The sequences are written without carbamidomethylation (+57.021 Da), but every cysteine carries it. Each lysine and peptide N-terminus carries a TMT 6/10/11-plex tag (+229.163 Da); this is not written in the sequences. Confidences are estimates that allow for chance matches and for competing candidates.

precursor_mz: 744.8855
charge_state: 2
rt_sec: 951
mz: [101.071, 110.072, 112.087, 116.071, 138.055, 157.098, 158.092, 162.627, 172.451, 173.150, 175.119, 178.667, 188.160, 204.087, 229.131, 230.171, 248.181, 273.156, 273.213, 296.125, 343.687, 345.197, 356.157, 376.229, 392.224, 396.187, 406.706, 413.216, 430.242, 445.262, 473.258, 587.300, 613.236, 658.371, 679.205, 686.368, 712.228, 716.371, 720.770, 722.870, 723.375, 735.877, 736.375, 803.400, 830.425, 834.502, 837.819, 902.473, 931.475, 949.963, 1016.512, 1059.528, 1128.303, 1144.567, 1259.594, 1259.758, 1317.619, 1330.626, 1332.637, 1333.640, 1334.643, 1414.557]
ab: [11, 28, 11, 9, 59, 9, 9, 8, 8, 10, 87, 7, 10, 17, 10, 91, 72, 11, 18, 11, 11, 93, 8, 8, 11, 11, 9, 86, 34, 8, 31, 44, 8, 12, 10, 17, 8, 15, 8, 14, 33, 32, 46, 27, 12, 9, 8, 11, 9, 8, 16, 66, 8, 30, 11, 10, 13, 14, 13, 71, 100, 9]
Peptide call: DQNVSGTQPSAR - 0.99
Modifications: only the fixed ones
Molecular formula: C57[13C]4H102N19[15N]O23
Explained intensity: 54%
Backbone bonds with an ion: 9 of 11
Protein: FH2 domain-containing protein 1 (LOC102077743, A0A669D755)
Taxon: Oreochromis niloticus
Observed mass: 1487.756 Da
Stretches of unproven order: P9-A11
Peak labels:
101.071 Imm-Q
112.087 Imm-R-17
158.092 y1-17
175.119 y1
229.131 y2-17
230.171 intact tag
345.197 b1
413.216 y4-17
430.242 y4
445.262 a2
473.258 b2
587.300 b3
658.371 a4
686.368 b4
716.371 y7
735.877 precursor-18(2+)
736.375 precursor-17(2+)
803.400 y8
830.425 b6
902.473 y9
931.475 b7
1016.512 y10
1059.528 b8
1144.567 y11

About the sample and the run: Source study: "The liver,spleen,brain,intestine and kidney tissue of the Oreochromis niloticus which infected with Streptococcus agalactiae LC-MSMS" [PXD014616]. The specimen is from Oreochromis niloticus niloticus. Sample details: fraction: 5. Proteins were proteolysed with trypsin. Instrument used: Q Exactive. Fragmentation used: HCD.